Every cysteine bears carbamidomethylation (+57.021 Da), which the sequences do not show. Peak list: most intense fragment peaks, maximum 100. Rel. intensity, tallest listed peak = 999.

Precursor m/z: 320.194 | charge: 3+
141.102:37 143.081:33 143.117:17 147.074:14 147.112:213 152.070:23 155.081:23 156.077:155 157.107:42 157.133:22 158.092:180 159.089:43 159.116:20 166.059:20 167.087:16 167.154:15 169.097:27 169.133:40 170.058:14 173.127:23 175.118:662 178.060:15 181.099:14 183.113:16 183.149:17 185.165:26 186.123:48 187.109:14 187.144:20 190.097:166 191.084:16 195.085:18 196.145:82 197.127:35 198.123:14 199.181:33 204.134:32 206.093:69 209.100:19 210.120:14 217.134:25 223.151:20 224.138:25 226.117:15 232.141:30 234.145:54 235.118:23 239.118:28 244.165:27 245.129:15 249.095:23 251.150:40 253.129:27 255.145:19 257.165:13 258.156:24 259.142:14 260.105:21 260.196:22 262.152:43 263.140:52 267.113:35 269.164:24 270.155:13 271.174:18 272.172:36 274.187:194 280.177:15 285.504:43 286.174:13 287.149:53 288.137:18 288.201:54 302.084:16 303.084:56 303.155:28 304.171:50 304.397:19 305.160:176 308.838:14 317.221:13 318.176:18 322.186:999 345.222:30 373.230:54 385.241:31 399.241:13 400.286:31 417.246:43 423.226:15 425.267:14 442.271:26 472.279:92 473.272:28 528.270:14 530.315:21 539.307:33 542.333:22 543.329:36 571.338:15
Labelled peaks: 147.11 = y1; 204.13 = y2; 317.22 = y3; 159.12 = y3++; 258.16 = b2; 186.12 = b3++; 187.11 = y2-NH3
Peptide call: TRLGVDIGK [85%]
Mods: none
Chemical formula: C41H75N13O13
Monoisotopic mass: 957.5607 Da
Intensity explained: 7%
Bonds covered: 5 of 8
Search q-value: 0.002
Protein: ADP/ATP translocase 4 (Slc25a31, Q3V132)
Location: 152-160
Taxon: Mus musculus
Order not fixed by the main ion series: T1-R2, G4-D6

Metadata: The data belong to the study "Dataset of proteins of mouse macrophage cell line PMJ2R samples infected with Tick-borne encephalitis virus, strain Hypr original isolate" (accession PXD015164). Organisms in this study: Mus musculus and Tick-borne encephalitis virus. Recorded for this sample: strain: PMJ2R macrophage cell line; material: cells; treatment: uninfected control; time: 2 days post infection; medium: RPMI 1640 with 10% fetal bovine serum. Protease: trypsin. The peptides were measured on Q Exactive.